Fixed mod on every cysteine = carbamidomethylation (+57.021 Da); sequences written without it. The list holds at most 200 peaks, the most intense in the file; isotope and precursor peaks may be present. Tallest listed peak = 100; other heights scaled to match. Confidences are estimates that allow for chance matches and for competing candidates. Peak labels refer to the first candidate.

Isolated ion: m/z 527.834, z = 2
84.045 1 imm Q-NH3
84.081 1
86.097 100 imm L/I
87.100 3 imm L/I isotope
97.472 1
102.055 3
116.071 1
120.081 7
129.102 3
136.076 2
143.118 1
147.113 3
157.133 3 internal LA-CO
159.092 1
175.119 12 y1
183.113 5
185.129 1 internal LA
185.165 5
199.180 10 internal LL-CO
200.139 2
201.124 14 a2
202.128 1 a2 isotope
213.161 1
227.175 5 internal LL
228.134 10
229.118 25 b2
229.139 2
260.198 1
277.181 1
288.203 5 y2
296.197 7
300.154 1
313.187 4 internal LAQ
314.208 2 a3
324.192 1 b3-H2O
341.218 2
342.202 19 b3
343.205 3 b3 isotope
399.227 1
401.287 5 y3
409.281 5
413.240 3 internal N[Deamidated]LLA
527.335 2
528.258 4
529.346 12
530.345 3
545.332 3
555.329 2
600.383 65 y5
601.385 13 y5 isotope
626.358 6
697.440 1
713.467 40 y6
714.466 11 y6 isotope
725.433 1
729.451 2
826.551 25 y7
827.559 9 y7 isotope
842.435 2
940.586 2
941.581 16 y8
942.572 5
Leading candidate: LN[Deamidated]LLAQLIR 0.99
Modified residues: deamidation on N2 | Measured neutral mass: 1053.653 Da | Residues whose order the peaks leave open: A5-Q6

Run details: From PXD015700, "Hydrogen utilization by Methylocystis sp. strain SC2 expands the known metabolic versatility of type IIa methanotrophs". Sample organism: Methylocystis hydrogenophila. Experimental condition: strain: SC2; material: cells. Digest: trypsin. Which instrument? Q Exactive.